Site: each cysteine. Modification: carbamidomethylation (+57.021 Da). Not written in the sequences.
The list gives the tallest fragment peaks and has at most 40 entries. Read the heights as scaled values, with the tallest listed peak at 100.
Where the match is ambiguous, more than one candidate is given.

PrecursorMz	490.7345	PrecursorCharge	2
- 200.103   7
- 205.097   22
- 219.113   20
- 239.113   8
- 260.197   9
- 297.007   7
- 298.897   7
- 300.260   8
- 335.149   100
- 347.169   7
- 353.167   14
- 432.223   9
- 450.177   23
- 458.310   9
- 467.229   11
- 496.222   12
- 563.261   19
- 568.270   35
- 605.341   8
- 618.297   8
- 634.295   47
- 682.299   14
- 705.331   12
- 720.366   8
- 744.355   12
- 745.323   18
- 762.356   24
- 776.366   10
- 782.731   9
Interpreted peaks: 335.149 y2; 634.295 y5; 762.356 y6; 450.177 y3; 219.113 b2; 563.261 y4; 745.323 y6-NH3; 347.169 b3; 200.103 int. QA
Putative peptide: AFQALDCR
Certainty: 99%
Elemental formula: C41H65N13O13S
Share of listed intensity explained: 54%
Bonds covered: 5 of 7
From protein: D-alanine--D-alanine ligase (ddl, B1XNQ0)
Observed mass: 979.454 Da
Residues the ladder does not order: A1-F2, C7-R8

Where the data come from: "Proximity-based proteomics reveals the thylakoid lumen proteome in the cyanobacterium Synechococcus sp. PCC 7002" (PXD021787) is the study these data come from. The study's record names Synechococcus sp. and Picosynechococcus sp. PCC 7002. Cleaved with trypsin. Run on Q Exactive HF-X. Fragments with a clear isotope pattern were recalculated as singly charged ions.